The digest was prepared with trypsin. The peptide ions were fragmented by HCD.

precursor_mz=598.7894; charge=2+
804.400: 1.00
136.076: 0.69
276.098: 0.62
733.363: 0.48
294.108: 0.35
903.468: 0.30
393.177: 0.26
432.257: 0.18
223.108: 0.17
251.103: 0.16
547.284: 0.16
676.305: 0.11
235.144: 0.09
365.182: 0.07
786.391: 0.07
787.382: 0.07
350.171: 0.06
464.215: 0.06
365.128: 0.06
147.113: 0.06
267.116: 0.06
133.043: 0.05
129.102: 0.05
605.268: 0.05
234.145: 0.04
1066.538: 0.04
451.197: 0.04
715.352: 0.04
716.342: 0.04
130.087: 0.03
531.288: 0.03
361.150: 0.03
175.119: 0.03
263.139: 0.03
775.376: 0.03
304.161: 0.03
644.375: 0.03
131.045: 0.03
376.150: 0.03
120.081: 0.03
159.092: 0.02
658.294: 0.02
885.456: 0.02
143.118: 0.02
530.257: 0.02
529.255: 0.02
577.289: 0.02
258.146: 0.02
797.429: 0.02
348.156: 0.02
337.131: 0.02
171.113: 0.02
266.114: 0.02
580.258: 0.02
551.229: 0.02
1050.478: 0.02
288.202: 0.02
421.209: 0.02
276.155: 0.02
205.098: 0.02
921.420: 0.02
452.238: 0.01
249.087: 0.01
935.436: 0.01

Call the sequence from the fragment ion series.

Precursor neutral mass is 1195.564 Da (m/z 598.7894, charge state 2+).

Starting from water plus a proton (19.018), the y series reads from the C-terminus:
y1 147.113: +128.095 = K
y2 276.155: +129.042 = E
y3 432.257: +156.102 = R
y4 547.284: +115.027 = D
y5 733.363: +186.079 = W
y6 804.400: +71.037 = A
y7 903.468: +99.068 = V
y8 1066.538: +163.070 = Y
MH+ - last y ion: 130.03 = S with the terminal +43.01

b ions, from the N-terminus, starting at a proton (1.007):
b1 131.045: +130.038 = S with the terminal +43.01
b2 294.108: +163.063 = Y
b3 393.177: +99.069 = V
b4 464.215: +71.038 = A
b 921.420: +457.205 = a stretch that the mass alone does not identify
The last b ion falls 257.14 short of MH+ minus water, which corresponds to possibly E + K, or R + T (order not shown)

The matching sequence is [Carbamyl]-SYVAWDREK, which has a calculated mass of 1195.562 Da.

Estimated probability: 0.99
Peak assignments: {"129.102": "y1-H2O", "130.087": "y1-NH3", "131.045": "b1", "136.076": "imm(Y)", "143.118": "int VA-CO", "147.113": "y1", "159.092": "imm(W)", "171.113": "int VA", "235.144": "int YV-CO", "258.146": "y2-H2O", "263.139": "int YV", "266.114": "a2", "276.098": "b2-H2O", "276.155": "y2", "294.108": "b2", "365.182": "a3", "393.177": "b3", "432.257": "y3", "452.238": "y7(2+)", "464.215": "b4", "529.255": "int AWDR", "530.257": "y4-NH3", "547.284": "y4", "715.352": "y5-H2O", "716.342": "y5-NH3", "733.363": "y5", "786.391": "y6-H2O", "804.400": "y6", "885.456": "y7-H2O", "903.468": "y7", "921.420": "b7", "1066.538": "y8"}